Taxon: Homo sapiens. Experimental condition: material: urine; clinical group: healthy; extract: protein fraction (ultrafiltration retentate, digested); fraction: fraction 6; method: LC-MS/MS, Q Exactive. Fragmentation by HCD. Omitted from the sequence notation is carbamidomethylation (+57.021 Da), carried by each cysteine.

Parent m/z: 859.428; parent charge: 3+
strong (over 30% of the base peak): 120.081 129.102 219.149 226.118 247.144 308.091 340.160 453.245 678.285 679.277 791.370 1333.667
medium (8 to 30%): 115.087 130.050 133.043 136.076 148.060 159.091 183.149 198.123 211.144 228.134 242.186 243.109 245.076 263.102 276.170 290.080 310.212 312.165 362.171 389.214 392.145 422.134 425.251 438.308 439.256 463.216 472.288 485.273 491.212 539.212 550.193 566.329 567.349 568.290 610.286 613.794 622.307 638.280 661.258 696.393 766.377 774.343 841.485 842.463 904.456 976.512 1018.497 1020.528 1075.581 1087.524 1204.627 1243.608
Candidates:
* VFDEFKPLVEEPQNLIKQNCE - confident, 99%
Molecular formula: C115H178N28O37S | Theoretical neutral mass: 2575.2628 Da | Intensity explained: 78% | From protein: Albumin (ALB, P02768) | Position in protein: 397-417 | Neutral mass: 2575.262 Da | Order not fixed by the main ion series: V1-F2, P7-L8, P12-Q13
Fragment ions: 120.081 immonium F; 130.050 y1-H2O; 133.043 immonium C(cam); 148.060 y1; 183.149 internal PL-CO; 198.123 internal PQ-CO; 211.144 internal PL; 219.149 a2; 226.118 internal PQ; 228.134 internal NL; 242.186 internal IK; 243.109 internal QN; 245.076 internal DE; 247.144 b2; 263.102 internal FD; 276.170 internal FK; 290.080 y2-H2O; 308.091 y2; 310.212 internal PLV; 340.160 internal PQN; 362.171 b3; 392.145 internal FDE; 422.134 y3; 438.308 internal KPLV; 439.256 internal PLVE; 453.245 internal PQNL; 463.216 a4; 491.212 b4; 539.212 internal FDEF; 550.193 y4; 566.329 internal PQNLI; 610.286 a5; 613.794 y10-NH3++; 622.307 y10++; 638.280 b5; 661.258 y5-NH3; 678.285 y5; 766.377 b6; 774.343 y6-NH3; 791.370 y6; 904.456 y7; 976.512 b8; 1018.497 y8; 1075.581 b9; 1204.627 b10; 1243.608 y10; 1333.667 b11